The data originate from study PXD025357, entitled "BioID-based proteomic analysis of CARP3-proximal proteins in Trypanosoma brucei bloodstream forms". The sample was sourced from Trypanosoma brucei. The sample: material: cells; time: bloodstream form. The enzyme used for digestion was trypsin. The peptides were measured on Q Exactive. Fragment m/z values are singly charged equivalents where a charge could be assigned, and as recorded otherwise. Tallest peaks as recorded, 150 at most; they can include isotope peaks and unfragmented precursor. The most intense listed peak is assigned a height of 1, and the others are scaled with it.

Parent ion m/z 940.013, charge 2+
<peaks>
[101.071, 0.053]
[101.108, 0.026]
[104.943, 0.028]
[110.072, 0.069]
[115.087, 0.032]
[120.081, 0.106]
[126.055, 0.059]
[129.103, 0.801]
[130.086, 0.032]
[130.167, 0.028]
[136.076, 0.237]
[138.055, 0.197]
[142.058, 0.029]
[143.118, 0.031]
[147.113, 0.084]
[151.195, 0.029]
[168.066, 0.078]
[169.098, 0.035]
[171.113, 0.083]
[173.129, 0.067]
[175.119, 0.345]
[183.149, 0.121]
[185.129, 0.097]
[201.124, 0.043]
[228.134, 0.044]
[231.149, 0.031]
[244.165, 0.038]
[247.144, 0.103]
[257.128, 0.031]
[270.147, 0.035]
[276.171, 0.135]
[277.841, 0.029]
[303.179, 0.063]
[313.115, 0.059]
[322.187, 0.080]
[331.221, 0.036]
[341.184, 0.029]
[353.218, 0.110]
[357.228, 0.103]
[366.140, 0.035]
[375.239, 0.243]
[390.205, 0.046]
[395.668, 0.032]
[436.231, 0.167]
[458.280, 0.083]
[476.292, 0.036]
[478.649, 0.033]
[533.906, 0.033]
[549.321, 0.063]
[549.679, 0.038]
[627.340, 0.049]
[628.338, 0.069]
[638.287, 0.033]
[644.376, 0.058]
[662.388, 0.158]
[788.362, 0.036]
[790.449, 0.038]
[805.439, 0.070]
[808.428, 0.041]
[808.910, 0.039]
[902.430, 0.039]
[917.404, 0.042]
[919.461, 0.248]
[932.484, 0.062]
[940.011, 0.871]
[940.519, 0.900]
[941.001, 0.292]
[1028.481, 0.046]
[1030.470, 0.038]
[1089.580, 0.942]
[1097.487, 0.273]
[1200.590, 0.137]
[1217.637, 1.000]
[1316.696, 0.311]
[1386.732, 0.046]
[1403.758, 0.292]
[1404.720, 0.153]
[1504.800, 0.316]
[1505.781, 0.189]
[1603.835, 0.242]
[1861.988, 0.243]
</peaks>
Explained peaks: y1 +R at 175.119 | y2 +F at 322.187 | y3 +N at 436.231 | y4 +L at 549.321 | y6 +QQ at 805.439 | y7 +N at 919.461 | y9 +GL at 1089.580 | y10 +Q at 1217.637 | y11 +V at 1316.696 | y12 +S at 1403.758 | y13 +T at 1504.800 | y14 +V at 1603.835 | b2 +KF at 276.171 | b3 +V at 375.239 | b4 +T at 476.292 | b6 +SV at 662.388 | b7 +Q at 790.449 | y12-NH3 at 1386.732 | b3-H2O at 357.228 | b4-H2O at 458.280 | b6-H2O at 644.376 | a1 at 101.108 | precursor++ at 940.011 | internal GL-CO at 143.118 | internal GL at 171.113 | internal VT-CO at 173.129 | internal VT at 201.124 | internal VQ at 228.134 | internal FV at 247.144 | immonium Q at 101.071 | immonium F at 120.081 | precursor++ isotope at 940.519
Best candidate: KFVTSVQGLNQQLNFR
Estimated probability: 99%
Modified residues: none; Theoretical neutral mass: 1878.0112 Da; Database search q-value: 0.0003; Source protein: Protein translation factor SUI1 homolog, putative (Tb11.02.3595, Q385I4); Measured neutral mass: 1878.011 Da